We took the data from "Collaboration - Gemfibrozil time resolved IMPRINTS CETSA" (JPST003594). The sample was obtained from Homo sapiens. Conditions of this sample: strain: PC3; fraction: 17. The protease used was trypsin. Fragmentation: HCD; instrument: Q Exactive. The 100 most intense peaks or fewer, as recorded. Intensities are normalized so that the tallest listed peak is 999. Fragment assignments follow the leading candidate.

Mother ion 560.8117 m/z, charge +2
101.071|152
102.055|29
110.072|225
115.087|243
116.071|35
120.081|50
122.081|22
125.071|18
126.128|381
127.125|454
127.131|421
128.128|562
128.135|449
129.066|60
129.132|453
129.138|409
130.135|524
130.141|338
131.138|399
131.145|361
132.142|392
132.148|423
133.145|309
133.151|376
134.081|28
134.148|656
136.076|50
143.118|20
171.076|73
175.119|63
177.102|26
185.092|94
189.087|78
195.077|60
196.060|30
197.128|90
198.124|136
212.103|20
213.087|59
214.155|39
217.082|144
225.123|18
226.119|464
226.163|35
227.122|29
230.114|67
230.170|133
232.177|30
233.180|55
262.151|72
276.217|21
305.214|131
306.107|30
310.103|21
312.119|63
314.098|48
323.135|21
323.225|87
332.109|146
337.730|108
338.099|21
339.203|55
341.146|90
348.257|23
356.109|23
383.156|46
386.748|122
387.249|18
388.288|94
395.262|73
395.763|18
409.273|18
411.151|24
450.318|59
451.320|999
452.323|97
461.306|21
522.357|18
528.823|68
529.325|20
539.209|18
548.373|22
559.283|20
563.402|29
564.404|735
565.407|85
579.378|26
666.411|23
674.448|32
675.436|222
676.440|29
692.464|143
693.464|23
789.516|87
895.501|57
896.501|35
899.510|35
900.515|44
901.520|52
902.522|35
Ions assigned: 101.07 (immonium Q); 126.13 (reporter ion); 127.13 (reporter ion); 127.13 (reporter ion); 128.13 (reporter ion); 128.14 (reporter ion); 129.13 (reporter ion); 129.14 (reporter ion); 130.14 (reporter ion); 130.14 (reporter ion); 131.14 (reporter ion); 131.15 (reporter ion); 132.14 (reporter ion); 132.15 (reporter ion); 133.15 (reporter ion); 133.15 (reporter ion); 134.15 (reporter ion); 185.09 (int. DP-CO); 189.09 (a2); 198.12 (int. PQ-CO); 213.09 (int. DP); 217.08 (b2); 226.12 (int. PQ); 227.12 (int. PQ M+1); 305.21 (whole tag); 314.10 (b3-H2O); 332.11 (b3); 339.20 (int. PQL); 341.15 (int. DPQ); 386.75 (y4-NH3^2); 387.25 (y4-NH3^2 M+1); 395.26 (y4^2); 395.76 (y4^2 M+1); 411.15 (b4-H2O); 451.32 (y1); 452.32 (y1 M+1); 539.21 (b5-H2O); 564.40 (y2); 565.41 (y2 M+1); 674.45 (y3-H2O); 675.44 (y3-NH3); 676.44 (y3-NH3 M+1); 692.46 (y3); 693.46 (y3 M+1); 789.52 (y4)
Top candidate: TDDPQLK(tmtpro)
ID confidence: low
Not ruled out: TDDPQIK(tmtpro) - low